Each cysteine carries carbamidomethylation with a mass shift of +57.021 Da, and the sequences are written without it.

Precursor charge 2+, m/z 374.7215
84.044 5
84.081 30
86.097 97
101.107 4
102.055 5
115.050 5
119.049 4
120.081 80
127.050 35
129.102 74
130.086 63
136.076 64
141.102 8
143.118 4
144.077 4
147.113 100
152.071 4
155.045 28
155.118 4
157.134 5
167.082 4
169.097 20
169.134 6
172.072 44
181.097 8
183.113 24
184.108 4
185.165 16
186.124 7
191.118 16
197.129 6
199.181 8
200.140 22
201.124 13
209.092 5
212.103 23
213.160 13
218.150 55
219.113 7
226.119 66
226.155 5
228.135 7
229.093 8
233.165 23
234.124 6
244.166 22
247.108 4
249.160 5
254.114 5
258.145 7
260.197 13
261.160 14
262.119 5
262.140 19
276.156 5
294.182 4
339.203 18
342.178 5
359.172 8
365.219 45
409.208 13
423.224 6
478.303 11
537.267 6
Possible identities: {"GNVIFAK": "firm"}
Precursor error: +0.7 ppm | Share of listed intensity explained: 61% | Bonds covered: 5 of 6 | Source protein: Serine-type D-Ala-D-Ala carboxypeptidase (dac, D5RE18) | Taxon: Fusobacterium nucleatum | Precursor neutral mass: 747.428 Da | Order taken from the database: G1-N2
Assigned peaks:
147.113	y1 +K
218.150	y2 +A
365.219	y3 +F
478.303	y4 +I
172.072	b2 +GN
129.102	y1-H2O
130.086	y1-NH3
200.140	y2-H2O
201.124	y2-NH3
155.045	b2-NH3
254.114	b3-NH3
144.077	a2
185.165	VI-CO internal
191.118	FA-CO internal
213.160	VI internal
219.113	FA internal
233.165	IF-CO internal
261.160	IF internal
84.081	imm(K-NH3)
86.097	imm(L/I)
101.107	imm(K)
120.081	imm(F)

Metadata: Sample organism: Fusobacterium nucleatum subsp. nucleatum ATCC 23726. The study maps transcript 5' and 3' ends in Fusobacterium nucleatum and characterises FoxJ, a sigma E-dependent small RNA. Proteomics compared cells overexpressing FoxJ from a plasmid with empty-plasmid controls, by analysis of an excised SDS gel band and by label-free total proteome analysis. Experimental condition: strain: ATCC 23726; material: cells; genome: NZ_CP028109.1. Proteolytic enzyme: trypsin. Instrument = Orbitrap Fusion; fragmentation = HCD.